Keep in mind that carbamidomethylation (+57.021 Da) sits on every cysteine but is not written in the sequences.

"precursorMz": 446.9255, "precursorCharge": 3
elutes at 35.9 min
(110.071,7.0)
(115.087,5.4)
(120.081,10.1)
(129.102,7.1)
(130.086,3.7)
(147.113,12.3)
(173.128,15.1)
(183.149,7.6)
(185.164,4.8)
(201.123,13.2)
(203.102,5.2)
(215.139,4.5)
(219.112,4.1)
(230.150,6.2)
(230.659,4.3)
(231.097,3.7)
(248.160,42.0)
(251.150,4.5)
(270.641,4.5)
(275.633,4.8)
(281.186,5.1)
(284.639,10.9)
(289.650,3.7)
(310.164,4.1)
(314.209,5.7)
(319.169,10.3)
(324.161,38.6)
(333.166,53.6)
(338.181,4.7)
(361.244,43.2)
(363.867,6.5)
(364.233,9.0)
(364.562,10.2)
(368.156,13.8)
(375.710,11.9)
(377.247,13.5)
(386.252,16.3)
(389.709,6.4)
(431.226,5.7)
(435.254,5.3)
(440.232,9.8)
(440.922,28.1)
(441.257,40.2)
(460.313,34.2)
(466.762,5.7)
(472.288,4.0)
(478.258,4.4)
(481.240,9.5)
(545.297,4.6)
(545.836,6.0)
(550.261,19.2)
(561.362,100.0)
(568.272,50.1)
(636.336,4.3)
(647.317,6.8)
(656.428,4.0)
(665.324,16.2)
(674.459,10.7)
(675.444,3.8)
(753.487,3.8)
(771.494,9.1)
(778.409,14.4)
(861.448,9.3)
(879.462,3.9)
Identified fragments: y1 at 147.113, y2 at 248.160, y3 at 361.244, y4 at 460.313, y4²⁺ at 230.659, y5 at 561.362, y5²⁺ at 281.186, y7 at 771.494, y7²⁺ at 386.252, b2 at 231.097, b3 at 368.156, b4 at 481.240, b5 at 568.272, b5²⁺ at 284.639, b6 at 665.324, b6²⁺ at 333.166, b7 at 778.409, b7²⁺ at 389.709, b8 at 879.462, b8²⁺ at 440.232, y1-H2O at 129.102, y1-NH3 at 130.086, y2-H2O at 230.150, y6-H2O at 656.428, y7-H2O at 753.487, y7-H2O²⁺ at 377.247, y10-H2O²⁺ at 545.836, b5-H2O at 550.261, b5-H2O²⁺ at 275.633, b6-H2O at 647.317, b6-H2O²⁺ at 324.161, b8-H2O at 861.448, b8-H2O²⁺ at 431.226, a2 at 203.102, precursor-H2O³⁺ at 440.922, int. LS-CO at 173.128, int. LS at 201.123, int. LT at 215.139, int. HL at 251.150, int. LTV at 314.209, int. HLS at 338.181, immonium H at 110.071, precursor-H2O³⁺+i at 441.257
Sequences that fit: {"TEHLSPLTVITK": "secure, 99%"}
Modifications: none | Elemental formula: C60H103N15O19 | Theoretical neutral mass: 1337.7555 Da | Explained intensity: 84% | Bonds covered: 10 of 11 | Residues whose order the peaks leave open: T1-E2

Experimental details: Recorded for this sample: run type: standard. Note that fragmentation was by HCD. Material: synthetic peptides.